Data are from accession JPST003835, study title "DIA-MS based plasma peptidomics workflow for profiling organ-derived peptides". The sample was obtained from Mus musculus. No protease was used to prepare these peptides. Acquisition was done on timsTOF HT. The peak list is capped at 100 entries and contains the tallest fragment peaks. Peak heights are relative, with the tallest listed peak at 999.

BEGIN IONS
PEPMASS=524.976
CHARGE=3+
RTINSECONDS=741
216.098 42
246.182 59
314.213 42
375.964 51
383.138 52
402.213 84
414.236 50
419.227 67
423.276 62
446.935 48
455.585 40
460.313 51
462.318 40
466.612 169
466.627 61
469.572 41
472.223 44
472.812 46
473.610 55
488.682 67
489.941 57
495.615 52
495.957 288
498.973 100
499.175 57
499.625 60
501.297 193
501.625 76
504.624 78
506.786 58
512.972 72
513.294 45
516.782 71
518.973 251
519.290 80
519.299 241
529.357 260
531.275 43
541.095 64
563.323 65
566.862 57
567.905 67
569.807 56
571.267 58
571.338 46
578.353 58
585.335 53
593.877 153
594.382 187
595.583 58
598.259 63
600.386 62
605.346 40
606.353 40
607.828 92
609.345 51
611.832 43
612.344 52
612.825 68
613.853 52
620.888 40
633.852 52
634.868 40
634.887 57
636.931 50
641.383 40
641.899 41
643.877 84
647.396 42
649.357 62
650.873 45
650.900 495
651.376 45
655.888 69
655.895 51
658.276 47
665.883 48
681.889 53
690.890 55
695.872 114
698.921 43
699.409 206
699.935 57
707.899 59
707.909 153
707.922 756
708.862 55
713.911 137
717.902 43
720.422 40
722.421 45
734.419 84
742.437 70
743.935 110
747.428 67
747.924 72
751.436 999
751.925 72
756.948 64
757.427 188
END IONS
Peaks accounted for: y2 = 246.182 | y4 = 460.313 | y7 2+ = 423.276 | y8 2+ = 472.812 | y9 2+ = 529.357 | y10 2+ = 593.877 | y11 2+ = 650.900 | y12 2+ = 707.922 | y13 2+ = 751.436 | y13 3+ = 501.297 | b11 2+ = 607.828 | b13 2+ = 713.911 | y11-H2O 2+ = 641.899 | y12-H2O 2+ = 698.921 | y12-NH3 2+ = 699.409 | y13-H2O 2+ = 742.437 | b5-NH3 = 499.175 | precursor-H2O 3+ = 518.973 | precursor-NH3 3+ = 519.299 | y10 2+ isotope = 594.382
Proposed peptide: ASNNELVRTKTLVK (firm)
Theoretical neutral mass: 1571.8995 Da | Cleavages seen: 11 of 13 | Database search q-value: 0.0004 | Source protein: Small ribosomal subunit protein eS8 (Rps8, P62242) | Protein positions: 85-98 | Species: Mus musculus | Measured neutral mass: 1571.906 Da